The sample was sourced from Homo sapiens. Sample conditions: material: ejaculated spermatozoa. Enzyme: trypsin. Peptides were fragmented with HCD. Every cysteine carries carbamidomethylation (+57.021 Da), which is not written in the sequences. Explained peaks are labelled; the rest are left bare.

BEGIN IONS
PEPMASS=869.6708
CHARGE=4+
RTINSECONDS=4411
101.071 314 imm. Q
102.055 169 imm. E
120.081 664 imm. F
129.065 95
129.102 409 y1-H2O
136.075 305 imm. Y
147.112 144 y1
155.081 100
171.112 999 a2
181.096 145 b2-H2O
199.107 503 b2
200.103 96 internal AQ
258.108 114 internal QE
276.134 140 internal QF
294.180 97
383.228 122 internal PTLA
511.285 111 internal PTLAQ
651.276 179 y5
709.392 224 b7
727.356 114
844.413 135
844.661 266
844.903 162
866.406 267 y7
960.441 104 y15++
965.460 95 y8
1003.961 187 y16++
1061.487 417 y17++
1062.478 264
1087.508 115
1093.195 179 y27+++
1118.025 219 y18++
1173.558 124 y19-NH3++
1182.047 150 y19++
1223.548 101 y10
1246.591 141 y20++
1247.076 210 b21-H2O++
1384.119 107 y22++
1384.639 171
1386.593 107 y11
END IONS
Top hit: TPPTLAQFQEQIDSYEKLYEEVSKCENTK (firm)
Theoretical neutral mass: 3474.6501 Da | Error: +1.2 ppm | Intensity explained: 82% | Protein: Dynein axonemal heavy chain 17 (DNAH17, Q9UFH2) | Residues: 1028-1056 | Species: Homo sapiens | Observed mass: 3474.654 Da | Order not shown by the fragments: T1-P2, P3-Q7, F8-Q9, Y15-L18, S23-K24, C25-T28